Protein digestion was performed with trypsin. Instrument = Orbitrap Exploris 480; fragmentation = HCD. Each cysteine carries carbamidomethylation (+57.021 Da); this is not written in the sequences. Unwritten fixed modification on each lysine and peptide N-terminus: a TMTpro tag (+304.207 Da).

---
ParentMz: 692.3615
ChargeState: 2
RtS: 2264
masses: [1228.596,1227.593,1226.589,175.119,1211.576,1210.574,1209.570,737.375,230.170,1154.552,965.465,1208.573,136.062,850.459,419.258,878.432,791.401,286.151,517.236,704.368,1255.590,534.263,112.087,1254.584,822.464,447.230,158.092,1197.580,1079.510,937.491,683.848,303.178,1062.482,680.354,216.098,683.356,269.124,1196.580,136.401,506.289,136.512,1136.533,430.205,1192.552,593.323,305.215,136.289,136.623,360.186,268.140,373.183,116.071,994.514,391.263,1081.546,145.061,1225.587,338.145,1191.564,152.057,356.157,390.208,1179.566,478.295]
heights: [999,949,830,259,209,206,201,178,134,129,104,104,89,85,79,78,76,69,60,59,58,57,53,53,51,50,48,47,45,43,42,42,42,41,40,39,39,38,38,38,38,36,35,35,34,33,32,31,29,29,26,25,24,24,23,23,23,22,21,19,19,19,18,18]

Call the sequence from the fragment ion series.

The precursor appears at m/z 692.3615 with charge 2+; its neutral mass is 1382.708 Da.

y series | from C-terminus | start H2O + H+ (19.018):
y1 175.119: +156.101 = R
y2 303.178: +128.059 = Q
y3 390.208: +87.030 = S
y4 447.230: +57.022 = G
y5 534.263: +87.033 = S
y7 704.368: +170.105 = a mass that would fit A + V, or G + L/I
y8 791.401: +87.033 = S
y9 878.432: +87.031 = S
y10 965.465: +87.033 = S
MH+ minus the last y ion: 418.25 = N with the terminal +304.21

b-ion series, N-terminus onward, starting at 1.007 (a proton):
b1 419.258: +418.251 = N with the terminal +304.21
b2 506.289: +87.031 = S
b3 593.323: +87.034 = S
b4 680.354: +87.031 = S
b5 737.375: +57.021 = G
b6 850.459: +113.084 = L/I
b7 937.491: +87.032 = S
b8 994.514: +57.023 = G
b9 1081.546: +87.032 = S
Remaining mass between the last b ion and MH+ - H2O: 284.16 = a mass that would fit Q + R

The sequence assigned to this spectrum is NSSSGISGSQR, and its computed mass is 1382.707 Da. The mass differences alone cannot distinguish L from I.

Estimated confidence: 99%
Ion assignments:
112.087 imm R-NH3
158.092 y1-NH3
175.119 y1
286.151 y2-NH3
303.178 y2
305.215 intact tag
373.183 y3-NH3
390.208 y3
391.263 a1
419.258 b1
430.205 y4-NH3
447.230 y4
478.295 a2
506.289 b2
517.236 y5-NH3
534.263 y5
593.323 b3
680.354 b4
683.356 precursor-H2O++
683.848 precursor-NH3++
704.368 y7
737.375 b5
791.401 y8
822.464 a6
850.459 b6
878.432 y9
937.491 b7
965.465 y10
994.514 b8
1081.546 b9